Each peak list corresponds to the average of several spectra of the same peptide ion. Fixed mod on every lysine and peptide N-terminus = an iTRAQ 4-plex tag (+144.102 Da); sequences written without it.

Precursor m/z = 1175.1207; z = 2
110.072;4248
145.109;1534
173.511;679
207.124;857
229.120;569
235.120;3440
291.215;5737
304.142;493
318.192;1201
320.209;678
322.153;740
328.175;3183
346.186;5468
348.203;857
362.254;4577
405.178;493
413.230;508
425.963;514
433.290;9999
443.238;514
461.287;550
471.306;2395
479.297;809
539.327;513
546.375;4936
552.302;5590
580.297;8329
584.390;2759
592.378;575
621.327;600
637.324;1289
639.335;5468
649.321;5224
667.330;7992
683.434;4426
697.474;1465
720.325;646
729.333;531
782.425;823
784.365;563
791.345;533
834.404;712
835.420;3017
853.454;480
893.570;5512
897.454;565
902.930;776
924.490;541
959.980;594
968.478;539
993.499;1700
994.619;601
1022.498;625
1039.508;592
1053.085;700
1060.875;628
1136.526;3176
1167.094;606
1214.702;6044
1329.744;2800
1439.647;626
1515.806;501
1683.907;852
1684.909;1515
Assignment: GGSPHSPAWNGYTPLHIAAK, probability 0.99
PTMs: only the fixed ones | Theoretical neutral mass: 2348.2269 Da | Bond coverage: 13 of 19 | Order not shown by the fragments: G1-S3, P7-A8, W9-N10, G11-Y12, P14-L15
Fragment ions:
110.072;4248 "imm. H"
145.109;1534 "intact tag"
173.511;679 "none"
207.124;857 "int PH-CO"
229.120;569 "none"
235.120;3440 "int PH"
291.215;5737 "y1"
304.142;493 "int SPH-H2O"
318.192;1201 "a3"
320.209;678 "none"
322.153;740 "int SPH"
328.175;3183 "b3-H2O"
346.186;5468 "b3"
348.203;857 "int PLH"
362.254;4577 "y2"
405.178;493 "none"
413.230;508 "none"
425.963;514 "none"
433.290;9999 "y3"
443.238;514 "b4"
461.287;550 "int PLHI"
471.306;2395 "none"
479.297;809 "none"
539.327;513 "none"
546.375;4936 "y4"
552.302;5590 "a5"
580.297;8329 "b5"
584.390;2759 "none"
592.378;575 "none"
621.327;600 "none"
637.324;1289 "none"
639.335;5468 "a6"
649.321;5224 "b6-H2O"
667.330;7992 "b6"
683.434;4426 "y5"
697.474;1465 "none"
720.325;646 "b13-NH3++"
729.333;531 "none"
782.425;823 "none"
784.365;563 "none"
791.345;533 "none"
834.404;712 "none"
835.420;3017 "b8"
853.454;480 "none"
893.570;5512 "y7"
897.454;565 "none"
902.930;776 "none"
924.490;541 "none"
959.980;594 "none"
968.478;539 "none"
993.499;1700 "none"
994.619;601 "y8"
1022.498;625 "none"
1039.508;592 "none"
1053.085;700 "none"
1060.875;628 "none"
1136.526;3176 "none"
1167.094;606 "none"
1214.702;6044 "y10"
1329.744;2800 "none"
1439.647;626 "b13-NH3"
1515.806;501 "none"
1683.907;852 "none"
1684.909;1515 "none"

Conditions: The specimen is from Plasmodium falciparum. Fragmentation by HCD.